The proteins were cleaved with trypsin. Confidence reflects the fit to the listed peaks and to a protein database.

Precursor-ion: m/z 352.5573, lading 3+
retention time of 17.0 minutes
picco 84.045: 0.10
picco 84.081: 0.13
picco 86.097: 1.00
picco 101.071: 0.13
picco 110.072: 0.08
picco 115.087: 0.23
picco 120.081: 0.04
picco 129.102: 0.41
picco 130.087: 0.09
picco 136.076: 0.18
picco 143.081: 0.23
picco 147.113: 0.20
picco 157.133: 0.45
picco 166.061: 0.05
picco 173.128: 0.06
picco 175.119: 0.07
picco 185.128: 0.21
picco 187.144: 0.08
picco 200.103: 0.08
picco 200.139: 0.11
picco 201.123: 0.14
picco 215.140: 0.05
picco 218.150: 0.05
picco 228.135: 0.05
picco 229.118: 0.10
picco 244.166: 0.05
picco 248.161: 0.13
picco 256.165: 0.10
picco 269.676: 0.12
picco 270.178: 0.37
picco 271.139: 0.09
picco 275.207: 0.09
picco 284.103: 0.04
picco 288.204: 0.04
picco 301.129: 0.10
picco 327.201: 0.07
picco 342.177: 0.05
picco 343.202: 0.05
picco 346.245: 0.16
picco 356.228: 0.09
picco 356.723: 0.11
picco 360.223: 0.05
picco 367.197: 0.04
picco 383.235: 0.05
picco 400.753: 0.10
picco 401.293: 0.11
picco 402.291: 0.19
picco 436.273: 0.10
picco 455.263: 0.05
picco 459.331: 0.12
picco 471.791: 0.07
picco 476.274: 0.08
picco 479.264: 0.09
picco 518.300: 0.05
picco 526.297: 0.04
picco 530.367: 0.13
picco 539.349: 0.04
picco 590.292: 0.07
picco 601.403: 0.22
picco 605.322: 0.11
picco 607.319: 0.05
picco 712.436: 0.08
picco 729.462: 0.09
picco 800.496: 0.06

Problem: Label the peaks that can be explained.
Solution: immonium L/I 86.097; a2+ 157.133; y1-H2O+ 129.102; internal AA-CO 115.087; internal AA 143.081; y6+ 601.403; b2+ 185.128; y1+ 147.113; y3+ 346.245; immonium K-NH3 84.081; immonium Q 101.071; y5+ 530.367; y4+ 459.331; internal AK 200.139; y7-NH3++ 356.723; immonium Q-NH3 84.045; b3+ 256.165; y8++ 400.753; y9++ 436.273; y2+ 275.207; internal AAQ 271.139; y7+ 729.462; y1-NH3+ 130.087; internal AQ 200.103; y7-NH3+ 712.436; y10++ 471.791; b4+ 327.201; y8+ 800.496; internal AAAQ 342.177; b5+ 455.263; b6+ 526.297

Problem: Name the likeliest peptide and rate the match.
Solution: {"LAAAQAAIAKK": 0.99}

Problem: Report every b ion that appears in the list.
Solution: b2, b3, b4, b5 and b6.

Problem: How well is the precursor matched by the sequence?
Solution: The theoretical value, m/z 352.5572, yields a relative error of +0.2 ppm.